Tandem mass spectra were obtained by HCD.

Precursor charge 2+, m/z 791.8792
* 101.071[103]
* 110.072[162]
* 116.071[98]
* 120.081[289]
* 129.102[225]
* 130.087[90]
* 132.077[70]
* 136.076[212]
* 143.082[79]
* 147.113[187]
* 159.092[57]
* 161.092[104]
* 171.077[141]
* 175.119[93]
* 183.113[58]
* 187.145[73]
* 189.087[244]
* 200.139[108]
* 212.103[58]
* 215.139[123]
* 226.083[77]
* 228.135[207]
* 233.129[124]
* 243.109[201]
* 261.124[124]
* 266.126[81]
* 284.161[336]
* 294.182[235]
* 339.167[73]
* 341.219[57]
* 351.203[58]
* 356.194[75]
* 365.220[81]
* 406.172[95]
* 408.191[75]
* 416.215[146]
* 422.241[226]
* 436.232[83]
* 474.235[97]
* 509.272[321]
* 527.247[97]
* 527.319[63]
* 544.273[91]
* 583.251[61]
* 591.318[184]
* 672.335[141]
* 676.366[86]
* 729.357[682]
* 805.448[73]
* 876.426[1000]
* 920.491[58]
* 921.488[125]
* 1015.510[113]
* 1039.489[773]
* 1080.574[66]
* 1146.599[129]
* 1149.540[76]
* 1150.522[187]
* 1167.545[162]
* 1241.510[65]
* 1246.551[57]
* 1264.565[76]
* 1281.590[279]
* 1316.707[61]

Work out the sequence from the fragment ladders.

Precursor record: m/z 791.8792 | charge 2+ | neutral mass 1581.744 Da.

y series, C-terminal end first, starting from the mass of water plus a proton (19.018):
y1 147.113: +128.095 = K
y2 294.182: +147.069 = F
y3 365.220: +71.038 = A
y4 422.241: +57.021 = G
y5 509.272: +87.031 = S
y6 672.335: +163.063 = Y
y7 729.357: +57.022 = G
y8 876.426: +147.069 = F
y9 1039.489: +163.063 = Y
y10 1167.545: +128.056 = Q
y11 1281.590: +114.045 = N
From: last y ion; to: whole peptide (MH+); difference: 301.16 = an unresolved gap

Take a proton (1.007) as the start and read the b series from the N-terminus:
b2 189.087: +188.080 = possibly G + M, or S + T
b4 416.215: +227.128 = possibly A + R, or L/I + N, or Q + V
b5 544.273: +128.058 = Q

Between the cleavages of b 189.087 and y 1281.590, by the precursor mass: 113.08 = L/I

Partial sequence: [188.080 Da]LNQYFGYSGAFK. Each L may be isoleucine.

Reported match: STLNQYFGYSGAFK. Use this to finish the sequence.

188.080: ST, 188.080 by calculation
Its calculated mass is 1581.746 Da, and the precursor gives 1581.744.

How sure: 99%
Identified fragments:
Q immonium	101.071
F immonium	120.081
y1-H2O	129.102
y1-NH3	130.087
Y immonium	136.076
y1	147.113
a2	161.092
b2-H2O	171.077
internal-TL-CO	187.145
b2	189.087
internal-LN-CO	200.139
internal-TL	215.139
internal-LN	228.135
internal-NQ	243.109
b3-H2O	284.161
y2	294.182
internal-LNQ	356.194
y3	365.220
internal-NQY	406.172
b4	416.215
y4	422.241
y5	509.272
b5-NH3	527.247
b5	544.273
y6	672.335
y7	729.357
y8	876.426
y9	1039.489
y10-H2O	1149.540
y10-NH3	1150.522
y10	1167.545
y11-NH3	1264.565
y11	1281.590